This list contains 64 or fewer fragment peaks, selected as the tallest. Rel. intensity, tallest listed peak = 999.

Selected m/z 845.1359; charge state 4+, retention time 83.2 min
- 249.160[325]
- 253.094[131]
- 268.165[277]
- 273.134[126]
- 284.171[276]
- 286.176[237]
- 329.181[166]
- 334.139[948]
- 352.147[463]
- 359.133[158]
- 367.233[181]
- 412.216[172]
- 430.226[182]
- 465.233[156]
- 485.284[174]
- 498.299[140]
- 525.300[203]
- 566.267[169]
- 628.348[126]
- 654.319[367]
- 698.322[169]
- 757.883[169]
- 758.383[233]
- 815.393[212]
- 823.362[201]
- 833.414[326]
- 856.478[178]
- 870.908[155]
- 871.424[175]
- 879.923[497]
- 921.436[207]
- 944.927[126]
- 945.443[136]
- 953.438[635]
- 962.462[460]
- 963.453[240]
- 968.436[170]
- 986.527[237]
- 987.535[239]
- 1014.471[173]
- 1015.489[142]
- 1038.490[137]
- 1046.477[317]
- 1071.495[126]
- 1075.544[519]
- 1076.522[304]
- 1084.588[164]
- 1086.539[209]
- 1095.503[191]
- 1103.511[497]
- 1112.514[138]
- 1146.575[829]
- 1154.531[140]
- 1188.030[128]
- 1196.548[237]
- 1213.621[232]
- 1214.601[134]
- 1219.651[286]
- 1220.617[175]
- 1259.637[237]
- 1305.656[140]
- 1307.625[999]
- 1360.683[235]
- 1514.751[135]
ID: STYLGDWYSVNWM(+15.99)EDSDVEDLTKETLHK (confidence 99%)
Modifications: oxidation on M13 | Chemical formula: C149H217N35O53S | Precursor error: +1.9 ppm | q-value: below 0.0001 | Protein match: Legumain (LGMN, Q99538) | Species: Homo sapiens | Precursor neutral mass: 3376.514 Da | Residues whose order the peaks leave open: S1-Y3, G5-W7, S9-V10, S16-V18, T22-E24, T25-L26, H27-K28
Fragment matches:
  284.171 y2 +HK
  498.299 y4 +TL
  856.478 y7 +TKE
  485.284 y8^2 +L
  1084.588 y9 +D
  1213.621 y10 +E
  1514.751 y13 +SDV
  757.883 y13^2
  815.393 y14^2 +D
  879.923 y15^2 +E
  953.438 y16^2 +M(+15.99)
  1046.477 y17^2 +W
  1103.511 y18^2 +N
  1196.548 y20^2 +SV
  352.147 b3 +STY
  465.233 b4 +L
  823.362 b7 +GDW
  870.908 y15-18^2
  871.424 y15-17^2
  921.436 y16-64^2
  944.927 y16-17^2
  1014.471 y17-64^2
  1071.495 y18-64^2
  1188.030 y20-17^2
  334.139 b3-18
  1154.531 b10-18
  359.133 GDW internal
  758.383 y13^2+i

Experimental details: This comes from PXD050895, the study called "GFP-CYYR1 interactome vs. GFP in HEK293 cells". Sample organism: Homo sapiens. enzyme=trypsin. Peptides were fragmented with HCD and the spectra were recorded on Q Exactive HF-X.